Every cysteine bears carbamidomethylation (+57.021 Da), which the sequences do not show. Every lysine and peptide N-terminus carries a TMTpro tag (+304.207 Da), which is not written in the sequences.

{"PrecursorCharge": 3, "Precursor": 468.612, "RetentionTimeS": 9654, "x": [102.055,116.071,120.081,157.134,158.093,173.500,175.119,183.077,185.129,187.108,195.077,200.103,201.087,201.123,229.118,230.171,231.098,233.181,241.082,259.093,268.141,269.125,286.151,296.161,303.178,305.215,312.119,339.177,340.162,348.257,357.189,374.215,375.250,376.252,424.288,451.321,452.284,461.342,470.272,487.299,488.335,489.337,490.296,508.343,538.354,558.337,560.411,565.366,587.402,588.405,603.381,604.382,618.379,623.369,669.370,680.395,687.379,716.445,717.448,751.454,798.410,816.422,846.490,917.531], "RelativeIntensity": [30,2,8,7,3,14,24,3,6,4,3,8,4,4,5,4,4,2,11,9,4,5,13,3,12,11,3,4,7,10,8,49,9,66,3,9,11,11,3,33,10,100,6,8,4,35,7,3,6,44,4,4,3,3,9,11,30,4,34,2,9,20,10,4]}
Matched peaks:
175.12  y1
303.18  y2
374.22  y3
487.30  y4
558.34  y5
687.38  y6
816.42  y7
376.25  b1
489.34  b2
588.41  b3
717.45  b4
846.49  b5
917.53  b6
158.09  y1-NH3
286.15  y2-NH3
357.19  y3-NH3
470.27  y4-NH3
669.37  y6-H2O
798.41  y7-H2O
348.26  a1
461.34  a2
560.41  a3
157.13  int(AL-CO)
183.08  int(EA-H2O)
185.13  int(AL)
200.10  int(AQ)
201.09  int(EA)
201.12  int(VE-CO)
229.12  int(VE)
231.10  int(EE-CO)
241.08  int(EE-H2O)
259.09  int(EE)
102.06  Imm-E
305.22  intact tag
Peptide candidates:
1. ALVEEALAQR - 0.99
Source protein: MYG1 exonuclease (Myg1, Q9JK81)
Protein's organism: Mus musculus
Measured neutral mass: 1402.814 Da
Residues the ladder does not order: none

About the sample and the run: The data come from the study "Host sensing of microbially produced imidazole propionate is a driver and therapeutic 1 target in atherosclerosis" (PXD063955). The sample analysed here came from Mus musculus. The protein sample was treated with trypsin for digestion. Spectra were acquired by HCD fragmentation; the instrument was Orbitrap Fusion.